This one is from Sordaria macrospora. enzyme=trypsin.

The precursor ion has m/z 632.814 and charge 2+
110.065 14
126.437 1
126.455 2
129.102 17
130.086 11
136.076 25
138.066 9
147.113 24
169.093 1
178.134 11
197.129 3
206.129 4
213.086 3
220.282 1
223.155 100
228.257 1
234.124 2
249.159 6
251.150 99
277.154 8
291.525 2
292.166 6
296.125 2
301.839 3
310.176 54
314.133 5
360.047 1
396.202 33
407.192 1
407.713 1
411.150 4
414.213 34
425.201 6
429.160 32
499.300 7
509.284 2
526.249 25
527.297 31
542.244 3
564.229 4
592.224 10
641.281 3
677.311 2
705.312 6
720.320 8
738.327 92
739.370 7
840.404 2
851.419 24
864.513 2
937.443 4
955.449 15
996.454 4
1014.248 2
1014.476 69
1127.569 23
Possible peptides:
1. HLYLPDTDYK - 99%
PTMs: none | Bonds covered: 9 of 9 | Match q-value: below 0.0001 | Protein's organism: Sordaria macrospora
Assigned peaks: [(129.102, "y1-18"), (130.086, "y1-17"), (136.076, "imm Y"), (147.113, "y1"), (213.086, "internal PD"), (223.155, "a2"), (249.159, "internal LY-28"), (251.150, "b2"), (277.154, "internal LY"), (292.166, "y2-18"), (296.125, "internal PDT-18"), (310.176, "y2"), (314.133, "internal PDT"), (396.202, "b3-18"), (407.192, "y3-18"), (414.213, "b3"), (425.201, "y3"), (429.160, "internal PDTD"), (499.300, "a4"), (509.284, "b4-18"), (526.249, "y4"), (527.297, "b4"), (592.224, "internal PDTDY"), (641.281, "y5"), (720.320, "y6-18"), (738.327, "y6"), (739.370, "b6"), (851.419, "y7"), (937.443, "b8-18"), (955.449, "b8"), (1014.476, "y8"), (1127.569, "y9")]